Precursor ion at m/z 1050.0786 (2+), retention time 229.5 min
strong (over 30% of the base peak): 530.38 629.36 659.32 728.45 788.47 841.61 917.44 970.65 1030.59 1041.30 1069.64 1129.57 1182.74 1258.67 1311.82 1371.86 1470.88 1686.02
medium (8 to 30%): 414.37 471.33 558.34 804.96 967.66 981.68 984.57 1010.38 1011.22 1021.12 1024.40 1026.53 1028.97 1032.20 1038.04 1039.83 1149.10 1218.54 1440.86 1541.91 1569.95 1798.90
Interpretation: (+229.16)-AIGSAVLEVIEEENLQR (prob. 99%)
PTMs: a TMT 6/10/11-plex tag on the N-terminus | Chemical formula: C88[13C]4H156N23[15N]O31 | Monoisotopic mass: 2098.1473 Da | Protein: Alanine--glyoxylate aminotransferase 2, mitochondrial (Agxt2, Q64565) | Protein positions: 387-403 | Organism: Rattus norvegicus | Measured neutral mass: 2098.143 Da | Specificity: one end was not made by the enzyme
Interpreted peaks: b8 at 970.65, y11 at 1371.86, y8 at 1030.59, y15 at 1686.02, y10 at 1258.67, b6 at 728.45, b7 at 841.61, y9 at 1129.57, parent-H2O++ at 1041.30, b5 at 629.36, y6 at 788.47, b9 at 1069.64, y12 at 1470.88, b11 at 1311.82, y7 at 917.44, y5 at 659.32, b10 at 1182.74, y4 at 530.38, y16 at 1798.90, b13 at 1569.95, b12 at 1440.86, b2 at 414.37, y13 at 1541.91, b4 at 558.34, b3 at 471.33

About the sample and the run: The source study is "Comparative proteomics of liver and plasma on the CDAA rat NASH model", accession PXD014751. In terms of species, the sample is from Rattus norvegicus. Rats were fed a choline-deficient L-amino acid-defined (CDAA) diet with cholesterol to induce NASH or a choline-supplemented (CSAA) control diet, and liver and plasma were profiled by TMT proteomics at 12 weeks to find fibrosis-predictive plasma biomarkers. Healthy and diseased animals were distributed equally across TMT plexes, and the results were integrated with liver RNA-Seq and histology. Sample conditions: strain: Han Wistar (RjHan:WI); time: 12 weeks on diet; diet: CDAA and CSAA animals mixed in one TMT plex. The sample was digested using trypsin. Spectra were recorded on Orbitrap Fusion Lumos using CID fragmentation. Low-resolution MS/MS; allow 0.5 m/z on fragment masses.